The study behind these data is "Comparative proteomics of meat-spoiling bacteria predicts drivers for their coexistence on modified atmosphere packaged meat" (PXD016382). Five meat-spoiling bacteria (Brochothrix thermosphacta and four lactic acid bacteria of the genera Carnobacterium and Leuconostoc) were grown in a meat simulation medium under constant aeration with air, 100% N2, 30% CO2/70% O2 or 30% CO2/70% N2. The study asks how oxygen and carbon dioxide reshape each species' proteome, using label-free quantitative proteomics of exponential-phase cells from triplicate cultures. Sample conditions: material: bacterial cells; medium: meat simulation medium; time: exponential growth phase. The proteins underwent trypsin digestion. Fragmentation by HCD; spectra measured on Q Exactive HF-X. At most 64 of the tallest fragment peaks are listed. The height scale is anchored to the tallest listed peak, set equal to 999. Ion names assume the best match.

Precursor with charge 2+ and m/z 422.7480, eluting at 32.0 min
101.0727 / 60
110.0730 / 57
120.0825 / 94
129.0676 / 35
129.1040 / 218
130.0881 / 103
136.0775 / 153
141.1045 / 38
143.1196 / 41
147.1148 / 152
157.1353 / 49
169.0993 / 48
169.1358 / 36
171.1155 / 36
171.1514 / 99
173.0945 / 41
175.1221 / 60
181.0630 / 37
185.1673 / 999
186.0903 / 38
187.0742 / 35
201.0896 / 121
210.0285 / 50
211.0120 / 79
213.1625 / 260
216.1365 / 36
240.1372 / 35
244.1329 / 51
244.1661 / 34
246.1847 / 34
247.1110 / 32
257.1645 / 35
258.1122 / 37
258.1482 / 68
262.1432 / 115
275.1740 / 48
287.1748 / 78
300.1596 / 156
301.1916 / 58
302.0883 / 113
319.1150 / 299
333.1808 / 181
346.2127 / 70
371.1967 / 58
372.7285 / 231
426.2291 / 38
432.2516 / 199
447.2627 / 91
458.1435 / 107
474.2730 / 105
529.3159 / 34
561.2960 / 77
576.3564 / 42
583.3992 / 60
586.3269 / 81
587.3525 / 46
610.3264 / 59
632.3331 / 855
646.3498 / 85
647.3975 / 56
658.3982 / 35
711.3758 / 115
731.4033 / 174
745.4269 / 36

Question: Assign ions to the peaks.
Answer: y1 = 147.1148 | y2 = 262.1432 | y3 = 333.1808 | y4 = 432.2516 | y5 = 561.2960 | y6 = 632.3331 | y7 = 731.4033 | b2 = 213.1625 | y1-H2O = 129.1040 | y1-NH3 = 130.0881 | y2-H2O = 244.1329 | a2 = 185.1673 | internal VA-CO = 143.1196 | internal VA = 171.1155 | internal AE-CO = 173.0945 | internal AS[Formyl] = 187.0742 | internal AE = 201.0896 | internal VAE = 300.1596 | internal AEVA = 371.1967

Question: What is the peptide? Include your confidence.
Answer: LVAEVAS[Formyl]K
ID confidence: 90%
Other candidates: none close